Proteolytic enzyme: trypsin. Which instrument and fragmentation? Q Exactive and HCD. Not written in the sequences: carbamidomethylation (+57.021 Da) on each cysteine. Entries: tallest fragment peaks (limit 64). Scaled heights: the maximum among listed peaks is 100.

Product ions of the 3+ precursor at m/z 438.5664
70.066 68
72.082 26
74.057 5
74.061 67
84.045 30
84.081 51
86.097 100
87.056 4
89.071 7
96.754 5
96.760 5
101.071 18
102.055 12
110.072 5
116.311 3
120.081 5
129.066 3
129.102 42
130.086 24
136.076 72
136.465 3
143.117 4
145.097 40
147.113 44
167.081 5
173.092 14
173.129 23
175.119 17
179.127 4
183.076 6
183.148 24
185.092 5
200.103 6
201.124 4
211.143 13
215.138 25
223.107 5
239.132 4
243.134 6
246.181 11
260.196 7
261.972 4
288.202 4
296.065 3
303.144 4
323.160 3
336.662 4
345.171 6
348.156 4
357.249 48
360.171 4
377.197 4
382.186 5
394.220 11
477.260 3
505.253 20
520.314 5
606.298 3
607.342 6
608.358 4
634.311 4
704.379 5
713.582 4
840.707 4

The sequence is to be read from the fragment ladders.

The precursor is at m/z 438.5664, its charge is 3+, and its neutral mass is 1312.677 Da.

The y-ion series, read from the C-terminus, with a start of 19.018 (water plus a proton):
y1 147.113: +128.095 = K
y2 260.196: +113.083 = L/I
y3 357.249: +97.053 = P
y4 520.314: +163.065 = Y
y5 607.342: +87.028 = S
From the last y ion up to MH+: 706.34 = a gap that this step does not resolve

b ladder, read from the N-terminal end, beginning with a proton (1.007):
b(n) 377.197: +376.190 = a gap that this step does not resolve
b(n) 505.253: +128.056 = Q
b(n) 606.298: +101.045 = T

The complement of y 607.342 lies 101.05 from b 606.298: T

Together the steps give [gap 376.190]QTTSYPLK, with each open stretch written as its mass. I and L are not distinguished.

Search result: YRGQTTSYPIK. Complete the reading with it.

376.190 = YRG (calculated 376.186)
Peptide mass: 1312.678 Da (calculated).

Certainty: very high, 99%
Explained peaks: immonium P = 70.066; y1^2 = 74.061; immonium Q-17 = 84.045; immonium K-17 = 84.081; immonium L/I = 86.097; immonium Q = 101.071; y1-18 = 129.102; y1-17 = 130.086; immonium Y = 136.076; y1 = 147.113; y3^2 = 179.127; internal PI-28 = 183.148; internal PI = 211.143; y2 = 260.196; b2-17 = 303.144; b6-18^2 = 345.171; internal SYP = 348.156; y3 = 357.249; b3-17 = 360.171; b3 = 377.197; a4 = 477.260; b4 = 505.253; y4 = 520.314; b5 = 606.298; y5 = 607.342